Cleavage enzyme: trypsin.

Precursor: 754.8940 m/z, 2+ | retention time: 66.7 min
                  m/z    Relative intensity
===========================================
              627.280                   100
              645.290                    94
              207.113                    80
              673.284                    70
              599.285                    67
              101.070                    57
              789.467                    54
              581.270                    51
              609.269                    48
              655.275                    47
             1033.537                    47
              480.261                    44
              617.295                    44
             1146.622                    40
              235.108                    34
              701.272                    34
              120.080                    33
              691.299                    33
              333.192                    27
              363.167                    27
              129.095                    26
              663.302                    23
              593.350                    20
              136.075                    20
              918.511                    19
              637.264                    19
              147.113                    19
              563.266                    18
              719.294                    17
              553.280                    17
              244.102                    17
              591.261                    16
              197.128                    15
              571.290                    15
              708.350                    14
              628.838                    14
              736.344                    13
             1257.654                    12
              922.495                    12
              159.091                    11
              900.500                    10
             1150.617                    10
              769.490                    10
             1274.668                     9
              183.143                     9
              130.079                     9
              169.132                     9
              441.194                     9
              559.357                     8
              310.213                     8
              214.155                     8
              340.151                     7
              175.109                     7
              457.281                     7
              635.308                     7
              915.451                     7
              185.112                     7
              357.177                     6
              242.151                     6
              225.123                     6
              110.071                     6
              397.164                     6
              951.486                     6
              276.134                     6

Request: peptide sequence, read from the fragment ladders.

With m/z 754.8940 and charge 2+, the precursor has a neutral mass of 1507.773 Da.

y series, C-terminal residue first, counted from water plus a proton (19.018):
y1 147.113: +128.095 = K
y2 333.192: +186.079 = W
y3 480.261: +147.069 = F
y4 593.350: +113.089 = L/I
y6 789.467: +196.117 = possibly P + V (order not shown)
y7 918.511: +129.044 = E
y8 1033.537: +115.026 = D
y9 1146.622: +113.085 = L/I
y10 1274.668: +128.046 = Q
From the last y ion up to MH+: 234.11 = possibly A + Y, or F + S, or H + P (order not shown)

Stepping through the b ions from the N-terminus, beginning from a proton (1.007):
b2 235.108: +234.101 = possibly A + Y, or F + S, or H + P (order not shown)
b3 363.167: +128.059 = Q

Together the steps give <gap 234.101>QLDE<gap 196.117>LFWK, with each open stretch written as its mass. L stands for leucine or isoleucine, which have the same mass.

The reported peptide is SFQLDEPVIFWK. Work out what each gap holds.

SF accounts for the 234.101 gap (calc. 234.100).
PV accounts for the 196.117 gap (calc. 196.121).
The whole peptide comes to 1507.771 Da, against 1507.773 measured.

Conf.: secure
Assigned peaks: 147.113: y(1), 333.192: y(2), 480.261: y(3), 593.350: y(4), 789.467: y(6), 918.511: y(7), 1033.537: y(8), 1146.622: y(9), 1274.668: y(10), 235.108: b(2), 363.167: b(3), 900.500: y(7)-H2O, 1257.654: y(10)-NH3, 628.838: y(10)-H2O^2, 207.113: a(2), 310.213: PVI internal, 357.177: QLD internal, 457.281: PVIF internal, 101.070: Q immonium, 120.080: F immonium, 159.091: W immonium